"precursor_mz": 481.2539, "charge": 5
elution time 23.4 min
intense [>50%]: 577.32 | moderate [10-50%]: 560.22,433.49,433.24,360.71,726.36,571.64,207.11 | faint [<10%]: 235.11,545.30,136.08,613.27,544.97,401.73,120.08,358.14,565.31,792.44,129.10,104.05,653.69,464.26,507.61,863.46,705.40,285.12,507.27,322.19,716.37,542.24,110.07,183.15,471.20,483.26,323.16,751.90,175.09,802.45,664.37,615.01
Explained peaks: 322.19: y(2), 360.71: y(5)++, 464.26: y(11)+++, 507.27: y(12)+++, 544.97: y(13)+++, 577.32: y(14)+++, 615.01: y(15)+++, 560.22: b(6), 751.90: y(12)-NH3++, 175.09: a(2), 358.14: int. GGQD, 104.05: immonium M, 120.08: immonium F, 507.61: y(12)+++ 13C, 545.30: y(13)+++ 13C
Leading candidate: MAGGQDIPIEERAGKEIREFR 0.90
Modifications: none
Share of listed intensity explained: 55%
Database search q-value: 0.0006
Order taken from the database: M1-D6, E11-E16, I17-E19, F20-R21
Probably mixed in: AYLAAWHE (2+), giving 235.11: b(2), 285.12: y(2), 471.20: y(3), 542.24: y(4), 613.27: y(5), 726.36: y(6)

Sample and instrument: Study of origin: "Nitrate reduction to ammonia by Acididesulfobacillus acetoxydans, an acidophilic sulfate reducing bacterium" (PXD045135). Species: Acididesulfobacillus acetoxydans. Sample details: strain: DSM 29876; material: cells; medium: anoxic basal medium with glycerol and yeast extract; time: mid-exponential phase; treatment: sulfate as electron acceptor (20 mM sulfate). The digestion used trypsin. The peptide ions were fragmented by HCD; the mass spectrometer was Orbitrap Exploris 480.